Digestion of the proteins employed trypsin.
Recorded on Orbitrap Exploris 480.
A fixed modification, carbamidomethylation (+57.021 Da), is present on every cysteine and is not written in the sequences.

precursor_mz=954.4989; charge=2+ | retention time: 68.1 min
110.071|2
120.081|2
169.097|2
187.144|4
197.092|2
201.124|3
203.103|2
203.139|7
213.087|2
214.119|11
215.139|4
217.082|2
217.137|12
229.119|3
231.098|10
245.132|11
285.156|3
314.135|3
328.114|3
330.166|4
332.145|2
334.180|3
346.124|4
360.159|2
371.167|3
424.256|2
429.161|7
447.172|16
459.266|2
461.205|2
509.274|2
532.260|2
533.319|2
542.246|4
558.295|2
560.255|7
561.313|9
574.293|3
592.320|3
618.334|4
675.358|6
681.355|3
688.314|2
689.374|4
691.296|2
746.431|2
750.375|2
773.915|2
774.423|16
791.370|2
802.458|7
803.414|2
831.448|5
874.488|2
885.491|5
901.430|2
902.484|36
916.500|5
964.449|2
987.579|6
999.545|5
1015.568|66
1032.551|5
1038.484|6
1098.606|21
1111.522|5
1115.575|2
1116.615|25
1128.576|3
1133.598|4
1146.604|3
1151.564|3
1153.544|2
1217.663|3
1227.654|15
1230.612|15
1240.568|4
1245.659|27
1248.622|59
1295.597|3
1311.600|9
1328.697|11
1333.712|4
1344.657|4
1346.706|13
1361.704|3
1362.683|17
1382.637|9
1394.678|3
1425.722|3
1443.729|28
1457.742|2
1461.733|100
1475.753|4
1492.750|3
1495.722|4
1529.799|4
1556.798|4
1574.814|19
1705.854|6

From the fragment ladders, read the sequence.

Precursor m/z 954.4989, charge 2+, neutral mass 1906.983 Da.

b series, read from the N-terminus, beginning at a proton (1.007):
b2 214.119: +213.112 = tentatively G + R, or N + V, order unknown
b4 424.256: +210.137 = tentatively L/I + P, order unknown
b5 561.313: +137.057 = H
b6 618.334: +57.021 = G
b7 675.358: +57.024 = G
b8 774.423: +99.065 = V
b9 831.448: +57.025 = G
b10 902.484: +71.036 = A
b11 1015.568: +113.084 = L/I
b12 1116.615: +101.047 = T
b13 1245.659: +129.044 = E
b14 1346.706: +101.047 = T
b15 1461.733: +115.027 = D
b16 1574.814: +113.081 = L/I
b17 1705.854: +131.040 = M
How far from the last b ion to MH+ minus water? 184.13 = tentatively A + L/I, order unknown

These steps get as far as [213.112 Da][210.137 Da]HGGVGALTETDLM[184.13 Da], leaving the gaps open. Any L could be I.

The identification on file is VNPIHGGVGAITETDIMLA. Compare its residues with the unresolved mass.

- VN: calculated 213.111, observed 213.112
- PI: calculated 210.137, observed 210.137
- LA: calculated 184.121, observed 184.13
The peptide's calculated mass is 1906.982 Da.

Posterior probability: 0.99
Marked peaks:
  203.139 y2
  334.180 y3
  214.119 b2
  424.256 b4
  561.313 b5
  618.334 b6
  675.358 b7
  774.423 b8
  831.448 b9
  902.484 b10
  1015.568 b11
  1116.615 b12
  1245.659 b13
  1346.706 b14
  1461.733 b15
  1574.814 b16
  1705.854 b17
  197.092 b2-NH3
  1098.606 b12-H2O
  1227.654 b13-H2O
  1328.697 b14-H2O
  1443.729 b15-H2O
  1556.798 b16-H2O
  533.319 a5
  746.431 a8
  874.488 a10
  987.579 a11
  1217.663 a13
  187.144 IT-CO internal
  201.124 DI-CO internal
  203.103 TE-CO internal
  213.087 TE-H2O internal
  215.139 IT internal
  217.082 TD internal
  217.137 IM-CO internal
  229.119 DI internal
  231.098 TE internal
  245.132 IM internal
  285.156 GVGA internal
  314.135 TET-H2O internal
  328.114 ETD-H2O internal
  330.166 TDI internal
  332.145 TET internal
  346.124 ETD internal
  360.159 DIM internal
  447.172 TETD internal
  461.205 TDIM internal
  110.071 imm H